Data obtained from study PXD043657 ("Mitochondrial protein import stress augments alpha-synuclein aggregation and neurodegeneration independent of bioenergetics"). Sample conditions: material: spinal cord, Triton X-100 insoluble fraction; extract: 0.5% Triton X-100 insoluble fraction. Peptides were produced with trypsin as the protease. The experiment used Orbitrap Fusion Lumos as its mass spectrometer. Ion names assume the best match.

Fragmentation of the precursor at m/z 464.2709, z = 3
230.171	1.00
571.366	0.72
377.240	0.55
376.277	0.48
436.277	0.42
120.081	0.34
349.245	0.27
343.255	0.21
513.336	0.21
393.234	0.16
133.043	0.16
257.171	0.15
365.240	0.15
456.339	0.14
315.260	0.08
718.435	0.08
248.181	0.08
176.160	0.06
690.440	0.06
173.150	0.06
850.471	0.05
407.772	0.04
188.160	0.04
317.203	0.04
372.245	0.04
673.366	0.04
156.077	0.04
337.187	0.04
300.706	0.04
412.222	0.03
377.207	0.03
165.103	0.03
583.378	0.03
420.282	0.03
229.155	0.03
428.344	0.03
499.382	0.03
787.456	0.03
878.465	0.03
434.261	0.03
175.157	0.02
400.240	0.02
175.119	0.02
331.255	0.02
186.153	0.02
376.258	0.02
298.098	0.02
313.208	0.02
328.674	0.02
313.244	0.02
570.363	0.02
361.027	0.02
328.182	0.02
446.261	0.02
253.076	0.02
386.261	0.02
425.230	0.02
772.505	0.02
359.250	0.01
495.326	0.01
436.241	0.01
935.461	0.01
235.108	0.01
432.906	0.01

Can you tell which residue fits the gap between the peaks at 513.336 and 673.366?
Subtraction gives 160.030, which matches the residue mass of cysteine (C) with carbamidomethylation (160.031).

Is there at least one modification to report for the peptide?
Yes, this peptide carries a TMT 6/10/11-plex tag on the N-terminus, carbamidomethylation on C5 and a TMT 6/10/11-plex tag on K7.

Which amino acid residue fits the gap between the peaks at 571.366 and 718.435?
Observed difference: 147.069. Matching residue: phenylalanine (F). Residue mass: 147.068.

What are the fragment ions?
y1 at 376.277, y2 at 513.336, y2^2 at 257.171, y3 at 673.366, y3^2 at 337.187, y5 at 935.461, b1 at 343.255, b2 at 456.339, b3 at 571.366, b4 at 718.435, b5 at 878.465, y1-NH3 at 359.250, y2-H2O at 495.326, y3-NH3^2 at 328.674, a1 at 315.260, a2 at 428.344, a4 at 690.440, a5 at 850.471, immonium F at 120.081, immonium C(cam) at 133.043, cleaved tag at 230.171

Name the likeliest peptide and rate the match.
[+229.1629]-LIDFC[+57.0215]HK[+229.1629] [99%]

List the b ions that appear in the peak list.
b1, b2, b3, b4 and b5.

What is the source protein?
1,5-anhydro-D-fructose reductase (Akr1e2, Q9DCT1), residues 187 to 193; it is shared, with other genes numbering 1.